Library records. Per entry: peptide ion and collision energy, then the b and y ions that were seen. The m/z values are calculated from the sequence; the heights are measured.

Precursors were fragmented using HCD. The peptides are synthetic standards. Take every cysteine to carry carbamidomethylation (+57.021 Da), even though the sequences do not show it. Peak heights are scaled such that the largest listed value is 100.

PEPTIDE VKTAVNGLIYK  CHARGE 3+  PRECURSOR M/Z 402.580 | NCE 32
- [978.562,2.0] y9
- [877.514,1.0] y8
- [806.477,2.0] y7
- [707.409,11.0] y6
- [670.388,5.0] b7
- [593.366,18.0] y5
- [553.832,2.0] y10^2
- [499.324,6.0] b5
- [423.260,49.0] y3
- [400.255,16.0] b4
- [329.218,3.0] b3
- [310.176,100.0] y2
- [268.676,1.0] y4^2
- [250.166,4.0] b5^2
- [228.171,10.0] b2
- [212.134,4.0] y3^2
- [147.113,62.0] y1

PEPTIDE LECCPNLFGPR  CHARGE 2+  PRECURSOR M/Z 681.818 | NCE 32
- [1249.545,4.0] y10
- [1120.503,33.0] y9
- [960.472,30.0] y8
- [800.441,100.0] y7
- [703.389,6.0] y6
- [589.346,5.0] y5
- [560.755,4.0] y9^2
- [480.740,4.0] y8^2
- [476.262,13.0] y4
- [403.165,13.0] b3
- [400.724,4.0] y7^2
- [329.193,16.0] y3
- [272.172,3.0] y2
- [243.134,19.0] b2
- [175.119,2.0] y1

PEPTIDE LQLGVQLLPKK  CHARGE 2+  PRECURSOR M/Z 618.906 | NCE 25
- [1123.720,2.0] y10
- [1090.698,1.0] b10
- [995.661,100.0] y9
- [882.577,52.0] y8
- [865.551,19.0] b8
- [825.556,7.0] y7
- [752.466,10.0] b7
- [726.487,18.0] y6
- [639.382,4.0] b6
- [598.429,6.0] y5
- [562.364,17.0] y10^2
- [511.324,10.0] b5
- [498.334,18.0] y9^2
- [485.345,11.0] y4
- [412.255,4.0] b4
- [372.261,53.0] y3
- [355.234,19.0] b3
- [275.208,2.0] y2
- [242.150,89.0] b2
- [147.113,6.0] y1